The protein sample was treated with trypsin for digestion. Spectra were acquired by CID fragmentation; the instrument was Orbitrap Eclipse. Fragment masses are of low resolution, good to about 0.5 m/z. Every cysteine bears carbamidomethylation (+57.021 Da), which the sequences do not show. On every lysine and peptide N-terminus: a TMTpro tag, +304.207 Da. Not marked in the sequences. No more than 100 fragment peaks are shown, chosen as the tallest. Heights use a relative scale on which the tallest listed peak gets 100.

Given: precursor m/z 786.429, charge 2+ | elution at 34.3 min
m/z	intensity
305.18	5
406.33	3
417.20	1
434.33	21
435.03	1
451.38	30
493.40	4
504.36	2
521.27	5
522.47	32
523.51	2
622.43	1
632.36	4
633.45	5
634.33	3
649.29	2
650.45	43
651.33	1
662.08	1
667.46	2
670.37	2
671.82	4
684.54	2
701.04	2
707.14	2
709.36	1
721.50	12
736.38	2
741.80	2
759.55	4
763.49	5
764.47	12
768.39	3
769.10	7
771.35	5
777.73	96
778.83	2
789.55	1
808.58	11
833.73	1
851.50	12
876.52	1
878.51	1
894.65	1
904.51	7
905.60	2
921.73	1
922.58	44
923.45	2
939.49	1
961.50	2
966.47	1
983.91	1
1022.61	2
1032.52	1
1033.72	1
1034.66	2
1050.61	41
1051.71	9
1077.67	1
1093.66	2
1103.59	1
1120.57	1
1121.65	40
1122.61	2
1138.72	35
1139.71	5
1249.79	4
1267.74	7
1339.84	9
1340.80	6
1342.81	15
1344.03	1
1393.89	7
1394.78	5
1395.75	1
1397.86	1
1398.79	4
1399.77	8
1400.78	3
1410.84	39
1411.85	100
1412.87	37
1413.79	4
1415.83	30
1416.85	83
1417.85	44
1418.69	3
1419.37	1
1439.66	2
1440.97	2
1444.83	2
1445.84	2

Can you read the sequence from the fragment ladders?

At charge 2+, a precursor m/z of 786.429 gives a neutral mass of 1570.843 Da.

y ladder, starting at 19.018 for water plus a proton, read from the C-terminus:
y1 451.38: +432.36 = K(+304.21)
y2 522.47: +71.09 = A
y4 721.50: +199.03 = a gap, perhaps A + Q
y5 808.58: +87.08 = S
y6 922.58: +114.00 = N
y8 1138.72: +216.14 = a gap, perhaps D + T, or E + S
Spacing between the final y ion and MH+: 433.13 = E with the terminal +304.21

Starting from a proton (1.007), the b series reads from the N-terminus:
b1 434.33: +433.32 = E with the terminal +304.21
b2 521.27: +86.94 = S
b4 764.47: +243.20 = a gap, perhaps D + Q, or E + N, or G + W, or R + S
b5 851.50: +87.03 = S
b7 1050.61: +199.11 = a gap, perhaps A + Q
b8 1121.65: +71.04 = A
MH+ - H2O - last b ion: 432.19 = K(+304.21)

Across the two ladders, b 521.27 to the complement of y 922.58: 129.01 = E

Reading, N- to C-terminus: ESENS<199.11>AK (unresolved stretches are given as masses).

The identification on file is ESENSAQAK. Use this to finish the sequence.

199.11 = AQ (calculated 199.096)
Total: 1570.845 Da calculated, 1570.843 Da from the precursor.

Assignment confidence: firm, 99%
Annotated peaks: a_1+ 406.33 | b_1+ 434.33 | y_1+ 451.38 | a_2+ 493.40 | b_2+ 521.27 | y_2+ 522.47 | y_2+ isotope 523.51 | b_3-H2O+ 632.36 | y_3-NH3+ 633.45 | b_3+ or y_3+ 650.45 | y_4+ 721.50 | b_4+ 764.47 | prec-H2O++ 777.73 | y_5+ 808.58 | b_5+ 851.50 | y_6+ 922.58 | y_6+ isotope 923.45 | a_7+ 1022.61 | y_7-NH3+ 1034.66 | b_7+ 1050.61 | a_8+ 1093.66 | b_8+ 1121.65 | b_8+ isotope 1122.61 | y_8+ 1138.72 | y_8+ isotope 1139.71